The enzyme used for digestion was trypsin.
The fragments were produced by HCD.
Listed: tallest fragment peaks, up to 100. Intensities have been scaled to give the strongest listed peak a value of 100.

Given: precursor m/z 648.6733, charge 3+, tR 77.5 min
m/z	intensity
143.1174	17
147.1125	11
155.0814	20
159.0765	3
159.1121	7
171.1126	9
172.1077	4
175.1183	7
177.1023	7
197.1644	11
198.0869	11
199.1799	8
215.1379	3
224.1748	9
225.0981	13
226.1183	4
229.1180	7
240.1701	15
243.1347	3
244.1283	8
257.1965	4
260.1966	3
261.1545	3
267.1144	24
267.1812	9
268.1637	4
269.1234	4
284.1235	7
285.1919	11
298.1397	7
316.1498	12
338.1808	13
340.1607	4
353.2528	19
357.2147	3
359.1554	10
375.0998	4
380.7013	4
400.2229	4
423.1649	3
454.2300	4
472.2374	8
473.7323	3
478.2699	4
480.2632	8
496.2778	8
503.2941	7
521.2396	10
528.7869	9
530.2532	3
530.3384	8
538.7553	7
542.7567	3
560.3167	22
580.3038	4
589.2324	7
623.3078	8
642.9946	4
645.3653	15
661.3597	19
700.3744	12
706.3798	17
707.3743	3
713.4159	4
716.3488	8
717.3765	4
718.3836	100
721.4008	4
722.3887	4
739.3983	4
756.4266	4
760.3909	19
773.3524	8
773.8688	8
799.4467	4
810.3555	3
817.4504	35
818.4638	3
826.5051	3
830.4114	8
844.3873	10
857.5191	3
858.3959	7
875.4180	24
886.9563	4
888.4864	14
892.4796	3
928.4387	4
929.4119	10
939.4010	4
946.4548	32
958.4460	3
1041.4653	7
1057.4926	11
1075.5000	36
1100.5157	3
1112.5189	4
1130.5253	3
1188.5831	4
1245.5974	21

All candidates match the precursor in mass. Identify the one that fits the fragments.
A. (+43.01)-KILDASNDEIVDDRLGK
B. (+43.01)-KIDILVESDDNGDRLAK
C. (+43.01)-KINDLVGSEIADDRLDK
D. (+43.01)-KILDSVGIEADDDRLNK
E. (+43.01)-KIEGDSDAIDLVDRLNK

(D)

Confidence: 0.99
Ions assigned: y(1) 147.1125 | y(2) 261.1545 | y(4) 530.3384 | y(5) 645.3653 | y(6) 760.3909 | y(6)^2 380.7013 | y(7) 875.4180 | y(8) 946.4548 | y(8)^2 473.7323 | y(9) 1075.5000 | y(10) 1188.5831 | y(11) 1245.5974 | y(11)^2 623.3078 | y(13)^2 716.3488 | y(14)^2 773.8688 | y(15)^2 830.4114 | y(16)^2 886.9563 | b(1) 172.1077 | b(2) 285.1919 | b(7) 756.4266 | y(2)-NH3 244.1283 | y(3)-NH3 357.2147 | y(7)-NH3 858.3959 | y(8)-H2O 928.4387 | y(9)-H2O 1057.4926 | b(2)-H2O 267.1812 | b(2)-NH3 268.1637 | b(4)-NH3 496.2778 | b(7)-NH3 739.3983 | a(2) 257.1965 | precursor-NH3^3 642.9946 | internal LDS-H2O 298.1397 | internal LDS 316.1498 | internal DSVG 359.1554